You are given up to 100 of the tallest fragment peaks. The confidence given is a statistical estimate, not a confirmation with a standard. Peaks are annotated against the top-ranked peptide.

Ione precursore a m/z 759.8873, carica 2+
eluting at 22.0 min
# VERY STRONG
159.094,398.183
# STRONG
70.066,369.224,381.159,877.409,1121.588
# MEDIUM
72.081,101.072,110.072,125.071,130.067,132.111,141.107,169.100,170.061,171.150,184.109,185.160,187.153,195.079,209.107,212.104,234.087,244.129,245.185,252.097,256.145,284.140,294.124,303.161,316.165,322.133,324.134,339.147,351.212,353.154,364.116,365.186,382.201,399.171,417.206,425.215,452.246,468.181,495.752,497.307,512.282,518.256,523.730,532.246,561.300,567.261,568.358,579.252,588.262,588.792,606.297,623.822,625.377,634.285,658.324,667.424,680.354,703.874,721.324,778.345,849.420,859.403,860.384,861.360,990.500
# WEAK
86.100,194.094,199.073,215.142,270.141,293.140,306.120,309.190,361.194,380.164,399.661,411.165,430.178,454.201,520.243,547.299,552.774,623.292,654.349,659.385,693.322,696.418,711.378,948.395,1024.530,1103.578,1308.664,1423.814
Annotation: y2+ (245.185) | y6+ (625.377) | y7+ (696.418) | y10+ (1024.530) | y11+ (1121.588) | y11++ (561.300) | y12++ (654.349) | b2+ (212.104) | b3+ (398.183) | b11++ (588.262) | y11-H2O+ (1103.578) | y11-NH3++ (552.774) | b2-H2O+ (194.094) | b2-NH3+ (195.079) | b3-H2O+ (380.164) | b3-NH3+ (381.159) | b8-NH3+ (877.409) | b11-H2O++ (579.252) | a2+ (184.109) | int AH (209.107) | int SGV (244.129) | int PW-CO (256.145) | int PW (284.140) | int DAH (324.134) | int AHSG (353.154) | int DAHS (411.165) | int PNVDAH (634.285) | Imm-P (70.066) | Imm-V (72.081) | Imm-H (110.072) | Imm-W (159.094)
First choice: NPWPNVDAHSGVLL, probability 0.99
Modifications: none; Calculated monoisotopic mass: 1517.7627 Da; Precursor error: -1.7 ppm; Explained intensity: 50%; Cleavages seen: 7 of 13; Organism: Apis mellifera

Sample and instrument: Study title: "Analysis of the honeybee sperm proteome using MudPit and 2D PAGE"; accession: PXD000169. The specimen is from Apis mellifera. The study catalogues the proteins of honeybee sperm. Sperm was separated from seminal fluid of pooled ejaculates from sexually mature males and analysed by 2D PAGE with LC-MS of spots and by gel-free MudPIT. Semen from mature males pooled, sperm pelleted by repeated centrifugation in Hayes solution; trypsin digestion; MudPIT: strong cation exchange then C18 reverse-phase HPLC on Agilent QTOF; 2D PAGE spots on C18 with Agilent ion trap. Experimental condition: material: sperm; time: adult male, 2-3 weeks after emergence; method: MudPIT, strong cation exchange then C18, Agilent QTOF. Protease: trypsin.